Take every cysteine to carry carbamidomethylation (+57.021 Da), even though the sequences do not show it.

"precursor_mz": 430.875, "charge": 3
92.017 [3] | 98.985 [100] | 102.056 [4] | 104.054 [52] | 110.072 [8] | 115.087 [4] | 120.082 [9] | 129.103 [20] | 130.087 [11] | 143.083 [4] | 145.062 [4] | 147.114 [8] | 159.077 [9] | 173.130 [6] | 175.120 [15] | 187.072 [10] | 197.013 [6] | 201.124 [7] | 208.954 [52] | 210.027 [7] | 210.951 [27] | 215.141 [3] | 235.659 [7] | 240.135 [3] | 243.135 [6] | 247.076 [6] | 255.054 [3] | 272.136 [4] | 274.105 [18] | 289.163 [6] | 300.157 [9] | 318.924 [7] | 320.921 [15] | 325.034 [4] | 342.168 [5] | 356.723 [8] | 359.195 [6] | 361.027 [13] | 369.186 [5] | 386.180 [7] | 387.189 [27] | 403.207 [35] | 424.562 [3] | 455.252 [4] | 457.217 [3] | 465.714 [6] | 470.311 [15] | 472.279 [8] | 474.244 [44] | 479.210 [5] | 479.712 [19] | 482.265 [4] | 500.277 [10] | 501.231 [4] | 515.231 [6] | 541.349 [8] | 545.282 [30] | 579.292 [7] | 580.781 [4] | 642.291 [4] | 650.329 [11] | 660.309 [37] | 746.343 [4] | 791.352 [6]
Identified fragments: 175.120 (y1), 289.163 (y2), 403.207 (y3), 474.244 (y4), 545.282 (y5), 660.309 (y6), 791.352 (y7), 201.124 (b2), 387.189 (b4), 500.277 (b5), 746.343 (b7), 272.136 (y2-NH3), 386.180 (y3-NH3), 457.217 (y4-NH3), 240.135 (b3-H2O), 482.265 (b5-H2O), 173.130 (a2), 359.195 (a4), 472.279 (a5), 274.105 (int. SGE), 300.157 (int. GEL), 102.056 (immonium E), 104.054 (immonium M)
Putative peptide: LSGELMDAANNR (99%)
Mods: none | Formula: C51H87N17O20S | Intensity explained: 43% | Bond coverage: 9 of 11

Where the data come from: Proteolysis: trypsin. The instrument used was Q Exactive.